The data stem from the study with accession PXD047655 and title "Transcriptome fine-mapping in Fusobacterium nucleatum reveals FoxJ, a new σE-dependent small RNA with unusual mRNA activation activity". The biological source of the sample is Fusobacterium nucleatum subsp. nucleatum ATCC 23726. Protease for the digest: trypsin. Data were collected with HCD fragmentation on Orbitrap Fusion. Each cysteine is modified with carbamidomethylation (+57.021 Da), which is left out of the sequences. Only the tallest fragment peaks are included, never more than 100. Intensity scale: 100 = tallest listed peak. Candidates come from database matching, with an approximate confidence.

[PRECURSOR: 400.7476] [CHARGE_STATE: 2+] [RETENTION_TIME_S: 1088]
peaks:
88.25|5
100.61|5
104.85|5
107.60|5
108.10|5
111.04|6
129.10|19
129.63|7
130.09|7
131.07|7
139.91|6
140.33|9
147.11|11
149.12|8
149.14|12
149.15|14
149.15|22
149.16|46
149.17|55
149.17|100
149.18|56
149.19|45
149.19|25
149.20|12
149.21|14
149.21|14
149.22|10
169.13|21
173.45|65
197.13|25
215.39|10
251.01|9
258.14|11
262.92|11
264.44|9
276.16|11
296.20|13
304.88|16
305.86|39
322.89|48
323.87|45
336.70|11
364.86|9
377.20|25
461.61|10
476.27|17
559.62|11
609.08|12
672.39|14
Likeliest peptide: KPVVTEK
Match confidence: 0.90
Theoretical neutral mass: 799.4804 Da
Share of listed intensity explained: 13%
Protein: Large ribosomal subunit protein uL23 (rplW, Q8RIF7)
Position in protein: 9-15
Organism: Fusobacterium nucleatum
Residues the ladder does not order: P2-V3
Peak assignments: [(129.10, "y1-H2O"), (130.09, "y1-NH3"), (147.11, "y1"), (258.14, "y2-H2O"), (276.16, "y2"), (336.70, "y6++"), (377.20, "y3"), (476.27, "y4"), (672.39, "y6")]